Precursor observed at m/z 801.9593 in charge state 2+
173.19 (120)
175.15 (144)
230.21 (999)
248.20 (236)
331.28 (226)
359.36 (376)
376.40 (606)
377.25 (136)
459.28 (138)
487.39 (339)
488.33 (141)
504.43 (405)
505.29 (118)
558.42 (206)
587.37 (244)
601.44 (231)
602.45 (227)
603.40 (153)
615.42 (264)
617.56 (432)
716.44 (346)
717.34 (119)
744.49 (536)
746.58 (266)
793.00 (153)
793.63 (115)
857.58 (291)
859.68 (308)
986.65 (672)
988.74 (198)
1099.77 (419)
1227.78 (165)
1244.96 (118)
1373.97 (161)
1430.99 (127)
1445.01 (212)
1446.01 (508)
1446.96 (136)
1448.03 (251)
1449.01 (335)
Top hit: [TMT6plex]-EQQEIELQK[TMT6plex] [confident, 99%]
Modifications: a TMT 6/10/11-plex tag on the N-terminus and a TMT 6/10/11-plex tag on K9
Calculated mass: 1601.9030 Da
Matched intensity: 59%
Bonds covered: 8 of 8
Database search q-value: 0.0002
Protein: Kinesin-like protein KIF16B (KIF16B, Q96L93)
Precursor neutral mass: 1601.904 Da
Explained peaks: b6 986.65; y1 376.40; b4 744.49; y3 617.56; b7 1099.77; y2 504.43; b1 359.36; b2 487.39; y5 859.68; b5 857.58; y4 746.58; b3 615.42; a3 587.37; a1 331.28; y6 988.74; b8 1227.78; p-18^2 793.00; b2+i 488.33; a2 459.28; y1+i 377.25; y8 1244.96; y2+i 505.29

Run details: Material from Homo sapiens was analysed. The sample was digested using trypsin. Instrument: Orbitrap Fusion (fragmentation by HCD). Expect fragment mass errors of up to 0.5 m/z.